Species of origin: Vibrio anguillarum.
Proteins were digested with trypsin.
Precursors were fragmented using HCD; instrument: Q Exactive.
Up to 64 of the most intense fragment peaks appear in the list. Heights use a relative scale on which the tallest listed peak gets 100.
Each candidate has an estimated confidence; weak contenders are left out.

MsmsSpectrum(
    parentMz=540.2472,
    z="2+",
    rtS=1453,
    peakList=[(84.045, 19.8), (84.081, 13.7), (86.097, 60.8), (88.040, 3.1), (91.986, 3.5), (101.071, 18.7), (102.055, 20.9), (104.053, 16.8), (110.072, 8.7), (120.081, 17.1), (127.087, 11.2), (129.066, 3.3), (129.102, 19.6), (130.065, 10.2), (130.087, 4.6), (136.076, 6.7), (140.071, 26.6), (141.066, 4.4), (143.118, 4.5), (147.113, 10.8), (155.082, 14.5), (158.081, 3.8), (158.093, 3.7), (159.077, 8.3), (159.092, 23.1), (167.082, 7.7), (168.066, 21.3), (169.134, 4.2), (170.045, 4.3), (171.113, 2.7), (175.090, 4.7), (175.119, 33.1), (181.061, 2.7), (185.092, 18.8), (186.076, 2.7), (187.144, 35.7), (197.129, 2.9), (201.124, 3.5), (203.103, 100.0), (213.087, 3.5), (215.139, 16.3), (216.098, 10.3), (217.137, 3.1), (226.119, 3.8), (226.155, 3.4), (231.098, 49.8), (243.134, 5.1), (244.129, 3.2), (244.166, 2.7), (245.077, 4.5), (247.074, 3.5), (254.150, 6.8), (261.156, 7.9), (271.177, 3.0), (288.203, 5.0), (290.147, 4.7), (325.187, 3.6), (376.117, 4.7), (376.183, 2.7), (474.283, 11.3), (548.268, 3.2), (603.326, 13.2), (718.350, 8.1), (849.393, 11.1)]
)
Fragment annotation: 84.045: imm. E-H2O | 86.097: imm. L/I | 88.040: imm. D | 102.055: imm. E | 104.053: imm. M | 158.093: y1-NH3 | 159.092: imm. W | 175.119: y1 | 203.103: a2 | 213.087: b2-H2O | 231.098: b2 | 245.077: internal DE | 247.074: internal MD | 271.177: y2-NH3 | 288.203: y2 | 376.117: internal EMD | 474.283: y3 | 603.326: y4 | 718.350: y5 | 849.393: y6
What it could be: {"TEMDEWIR": 0.99}
Modified residues: none
Formula: C46H70N12O16S
Calculated monoisotopic mass: 1078.4753 Da
Precursor error: +4.2 ppm
Share of listed intensity explained: 51%
Observed mass: 1078.480 Da
Order not shown by the fragments: T1-E2